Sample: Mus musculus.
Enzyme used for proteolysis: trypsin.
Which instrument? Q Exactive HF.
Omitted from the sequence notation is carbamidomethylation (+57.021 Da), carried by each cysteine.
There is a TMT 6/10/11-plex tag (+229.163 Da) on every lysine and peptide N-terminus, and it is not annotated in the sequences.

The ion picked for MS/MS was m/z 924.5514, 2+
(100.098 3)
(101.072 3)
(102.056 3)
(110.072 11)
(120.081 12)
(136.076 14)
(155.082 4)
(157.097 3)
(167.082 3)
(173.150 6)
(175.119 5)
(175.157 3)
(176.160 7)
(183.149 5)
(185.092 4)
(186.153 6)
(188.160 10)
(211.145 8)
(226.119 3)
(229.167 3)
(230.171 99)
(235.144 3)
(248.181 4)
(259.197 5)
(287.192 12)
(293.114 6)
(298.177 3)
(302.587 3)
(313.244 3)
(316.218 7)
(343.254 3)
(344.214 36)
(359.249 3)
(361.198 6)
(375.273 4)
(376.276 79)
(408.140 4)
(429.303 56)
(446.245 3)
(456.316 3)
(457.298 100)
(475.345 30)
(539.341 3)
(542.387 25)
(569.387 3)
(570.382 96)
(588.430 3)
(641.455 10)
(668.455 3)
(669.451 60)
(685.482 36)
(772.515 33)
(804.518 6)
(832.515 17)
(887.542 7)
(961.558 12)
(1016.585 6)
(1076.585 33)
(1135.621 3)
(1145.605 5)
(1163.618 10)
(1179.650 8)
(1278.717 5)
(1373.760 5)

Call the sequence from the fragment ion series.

Taking the precursor at m/z 924.5514 with its charge of 2+, we get a neutral mass of 1847.088 Da.

y series | from C-terminus | start H2O + H+ (19.018):
y1 376.276: +357.258 = K(+229.16)
y2 475.345: +99.069 = V
y3 588.430: +113.085 = L/I
y4 685.482: +97.052 = P
y5 772.515: +87.033 = S
y6 887.542: +115.027 = D
y7 1016.585: +129.043 = E
y8 1179.650: +163.065 = Y
y9 1278.717: +99.067 = V
Interval from the last y ion to the full peptide (MH+): 569.38 = an open gap

b-ion ladder, read starting at the N-terminus, from a single proton (1.007):
b1 287.192: +286.185 = G with the terminal +229.16
b2 344.214: +57.022 = G
b3 457.298: +113.084 = L/I
b4 570.382: +113.084 = L/I
b5 669.451: +99.069 = V
b6 832.515: +163.064 = Y
b7 961.558: +129.043 = E
b8 1076.585: +115.027 = D
b9 1163.618: +87.033 = S
b11 1373.760: +210.142 = a mass that would fit L/I + P
Final b -> MH+ less water: 456.32 = a mass that would fit K(+229.16) + V

Sequence matched: GGLIVYEDSPLVK (theoretical mass 1847.081 Da). The ladders do not distinguish L from I.

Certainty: 0.99
Labelled peaks: 457.298 b3 | 230.171 intact tag | 570.382 b4 | 376.276 y1 | 669.451 b5 | 429.303 a3 | 685.482 y4 | 344.214 b2 | 772.515 y5 | 1076.585 b8 | 475.345 y2 | 542.387 a4 | 832.515 b6 | 136.076 immonium Y | 287.192 b1 | 961.558 b7 | 1163.618 b9 | 641.455 a5 | 1179.650 y8 | 211.145 internal PL | 316.218 a2 | 887.542 y6 | 293.114 internal YE | 804.518 a6 | 1016.585 y7 | 259.197 a1 | 1278.717 y9 | 1145.605 b9-18 | 183.149 internal PL-28 | 1373.760 b11 | 408.140 internal YED | 185.092 internal SP | 298.177 internal SPL | 1135.621 a9 | 668.455 y4-17 | 167.082 internal SP-18 | 588.430 y3 | 102.056 immonium E | 359.249 y1-17 | 157.097 internal SP-28